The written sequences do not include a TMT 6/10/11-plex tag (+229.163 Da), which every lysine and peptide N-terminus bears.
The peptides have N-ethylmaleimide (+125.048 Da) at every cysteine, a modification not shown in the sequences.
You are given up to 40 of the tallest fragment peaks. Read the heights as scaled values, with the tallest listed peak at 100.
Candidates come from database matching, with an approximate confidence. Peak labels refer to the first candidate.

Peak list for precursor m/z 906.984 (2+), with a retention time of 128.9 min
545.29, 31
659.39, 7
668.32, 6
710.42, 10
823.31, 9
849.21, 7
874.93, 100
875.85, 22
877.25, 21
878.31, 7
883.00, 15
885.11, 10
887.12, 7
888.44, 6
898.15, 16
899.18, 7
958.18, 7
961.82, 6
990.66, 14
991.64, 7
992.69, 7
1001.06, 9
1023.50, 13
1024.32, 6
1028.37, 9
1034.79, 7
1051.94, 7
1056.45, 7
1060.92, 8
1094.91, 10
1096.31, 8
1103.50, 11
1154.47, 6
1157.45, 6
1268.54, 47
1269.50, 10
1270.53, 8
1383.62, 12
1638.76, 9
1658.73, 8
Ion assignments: 710.42 (y5), 823.31 (y6), 1023.50 (y8), 1154.47 (y9), 1268.54 (y10), 1383.62 (y11), 545.29 (b3), 659.39 (b4), 877.25 (b6), 1103.50 (b8), 1638.76 (b12), 898.15 (p-18^2+), 878.31 (b6 M+1), 1024.32 (y8 M+1), 1269.50 (y10 M+1)
Best hit: TVDNMSIISW(ox)FVR (confidence 98%)
Molecular formula: C79[13C]4H130N19[15N]O23S
Theoretical neutral mass: 1811.9443 Da
Backbone bonds with an ion: 8 of 12
Source protein: 1-acyl-sn-glycerol-3-phosphate acyltransferase beta (Agpat2, Q8K3K7)
Observed mass: 1811.953 Da
Residues whose order the peaks leave open: T1-V2, S9-V12

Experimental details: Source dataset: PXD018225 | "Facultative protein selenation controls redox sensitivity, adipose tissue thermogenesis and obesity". Derived from Mus musculus. The digesting enzyme was trypsin. Acquisition: CID on LTQ Orbitrap Velos. Fragment tolerance: 0.5 m/z.